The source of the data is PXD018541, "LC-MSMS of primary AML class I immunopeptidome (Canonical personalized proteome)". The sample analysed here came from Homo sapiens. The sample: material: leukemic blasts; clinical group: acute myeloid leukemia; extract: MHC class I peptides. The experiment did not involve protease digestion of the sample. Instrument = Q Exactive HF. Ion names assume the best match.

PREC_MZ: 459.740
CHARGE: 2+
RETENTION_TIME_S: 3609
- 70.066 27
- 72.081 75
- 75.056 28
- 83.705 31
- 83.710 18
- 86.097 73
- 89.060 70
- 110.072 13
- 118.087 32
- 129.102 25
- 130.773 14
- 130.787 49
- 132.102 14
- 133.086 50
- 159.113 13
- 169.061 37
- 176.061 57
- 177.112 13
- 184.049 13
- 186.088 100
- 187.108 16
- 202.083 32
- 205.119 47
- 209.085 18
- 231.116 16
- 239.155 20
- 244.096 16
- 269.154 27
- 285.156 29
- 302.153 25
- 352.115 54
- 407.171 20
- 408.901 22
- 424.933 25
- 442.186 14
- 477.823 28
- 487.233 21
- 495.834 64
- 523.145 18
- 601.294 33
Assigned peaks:
| m/z | ion |
|---|---|
| 118.087 | y1 |
| 205.119 | y2 |
| 186.088 | b2 |
| 285.156 | b3 |
| 487.233 | b5 |
| 187.108 | y2-H2O |
| 169.061 | b2-NH3 |
| 302.153 | internal VMA |
| 72.081 | imm(V) |
| 86.097 | imm(L/I) |
Proposed peptide: GQVMAINSV [99%]
Bond coverage: 5 of 8
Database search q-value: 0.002
Source protein: TLR adapter interacting with SLC15A4 on the lysosome (TASL, Q9HAI6)
Order taken from the database: G1-Q2, M4-A5, I6-N7